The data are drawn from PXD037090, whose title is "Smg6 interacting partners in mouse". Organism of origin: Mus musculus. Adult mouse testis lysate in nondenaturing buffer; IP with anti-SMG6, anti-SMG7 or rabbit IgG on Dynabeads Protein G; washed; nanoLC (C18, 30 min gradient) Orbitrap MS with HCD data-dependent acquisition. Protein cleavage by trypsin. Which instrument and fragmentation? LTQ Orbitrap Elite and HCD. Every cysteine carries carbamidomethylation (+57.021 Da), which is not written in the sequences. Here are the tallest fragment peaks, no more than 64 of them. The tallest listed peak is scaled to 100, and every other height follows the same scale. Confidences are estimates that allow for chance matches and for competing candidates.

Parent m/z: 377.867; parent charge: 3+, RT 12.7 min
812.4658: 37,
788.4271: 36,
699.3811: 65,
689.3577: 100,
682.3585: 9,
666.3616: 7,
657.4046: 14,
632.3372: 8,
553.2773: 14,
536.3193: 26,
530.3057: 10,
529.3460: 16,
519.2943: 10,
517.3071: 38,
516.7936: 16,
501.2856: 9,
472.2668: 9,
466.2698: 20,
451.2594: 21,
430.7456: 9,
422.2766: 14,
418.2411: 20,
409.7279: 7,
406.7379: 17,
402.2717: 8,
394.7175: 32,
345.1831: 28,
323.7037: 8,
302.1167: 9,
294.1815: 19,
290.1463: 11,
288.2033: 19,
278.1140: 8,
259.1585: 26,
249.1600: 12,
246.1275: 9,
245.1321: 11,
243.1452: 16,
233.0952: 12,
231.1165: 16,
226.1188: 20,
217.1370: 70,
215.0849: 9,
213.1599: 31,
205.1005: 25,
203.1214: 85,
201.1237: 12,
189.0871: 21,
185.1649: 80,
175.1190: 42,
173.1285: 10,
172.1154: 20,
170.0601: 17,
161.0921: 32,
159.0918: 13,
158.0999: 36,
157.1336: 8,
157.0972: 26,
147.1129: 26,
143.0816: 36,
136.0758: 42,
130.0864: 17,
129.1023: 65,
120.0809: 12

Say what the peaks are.
120.0809 → imm F
129.1023 → y1-H2O
130.0864 → y1-NH3
136.0758 → imm Y
147.1129 → y1
161.0921 → a2
189.0871 → b2
294.1815 → y2
302.1167 → b3-H2O
406.7379 → y6++
422.2766 → y3
519.2943 → y4-NH3
536.3193 → y4
553.2773 → int YNKF
682.3585 → y5-NH3
699.3811 → y5
812.4658 → y6

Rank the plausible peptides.
STMLYNKFK
Confidence in the match: near certain
Alternatives: none
Probable second peptide in the scan: MVLVGDVKDR/3 at m/z 377.88, with y1 175.1190, b2 231.1165, y2 290.1463, y3 418.2411, y4 517.3071, y5 632.3372, y6 689.3577, y7 788.4271